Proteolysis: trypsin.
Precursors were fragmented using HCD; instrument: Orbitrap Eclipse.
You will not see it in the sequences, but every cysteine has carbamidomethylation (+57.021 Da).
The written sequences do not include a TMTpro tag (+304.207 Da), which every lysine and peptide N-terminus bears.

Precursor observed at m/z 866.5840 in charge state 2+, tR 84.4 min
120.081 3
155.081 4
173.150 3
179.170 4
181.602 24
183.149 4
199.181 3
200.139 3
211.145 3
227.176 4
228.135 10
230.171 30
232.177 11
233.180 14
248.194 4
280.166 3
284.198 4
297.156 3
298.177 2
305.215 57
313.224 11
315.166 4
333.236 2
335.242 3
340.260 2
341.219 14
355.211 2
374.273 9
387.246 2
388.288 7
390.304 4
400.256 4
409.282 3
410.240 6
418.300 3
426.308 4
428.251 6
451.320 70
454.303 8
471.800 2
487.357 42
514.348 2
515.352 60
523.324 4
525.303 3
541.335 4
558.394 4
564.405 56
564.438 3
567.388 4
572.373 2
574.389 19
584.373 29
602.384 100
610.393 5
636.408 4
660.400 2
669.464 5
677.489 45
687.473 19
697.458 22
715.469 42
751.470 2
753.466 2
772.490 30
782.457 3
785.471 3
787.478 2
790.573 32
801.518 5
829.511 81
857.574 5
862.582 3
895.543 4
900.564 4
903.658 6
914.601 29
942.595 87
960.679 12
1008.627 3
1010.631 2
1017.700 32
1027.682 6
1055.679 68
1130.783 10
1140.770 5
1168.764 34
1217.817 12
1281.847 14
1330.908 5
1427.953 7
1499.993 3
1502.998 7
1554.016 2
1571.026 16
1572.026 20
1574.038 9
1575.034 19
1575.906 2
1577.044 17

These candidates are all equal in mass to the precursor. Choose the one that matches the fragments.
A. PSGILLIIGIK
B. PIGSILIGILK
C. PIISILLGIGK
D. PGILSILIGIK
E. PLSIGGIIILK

E fits best.

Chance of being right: 99%
Matched peaks: 199.181 II-CO internal; 227.176 II internal; 228.135 IGG internal; 284.198 GII internal; 305.215 cleaved tag; 315.166 SIGG internal; 340.260 III internal; 341.219 IGGI internal; 374.273 a1; 451.320 y1; 487.357 a2; 515.352 b2; 564.405 y2; 574.389 a3; 584.373 b3-H2O; 602.384 b3; 677.489 y3; 687.473 a4; 697.458 b4-H2O; 715.469 b4; 772.490 b5; 790.573 y4; 801.518 a6; 829.511 b6; 857.574 p-H2O++; 903.658 y5; 914.601 a7; 942.595 b7; 960.679 y6; 1017.700 y7; 1027.682 a8; 1055.679 b8; 1130.783 y8; 1140.770 a9; 1168.764 b9; 1217.817 y9; 1281.847 b10; 1330.908 y10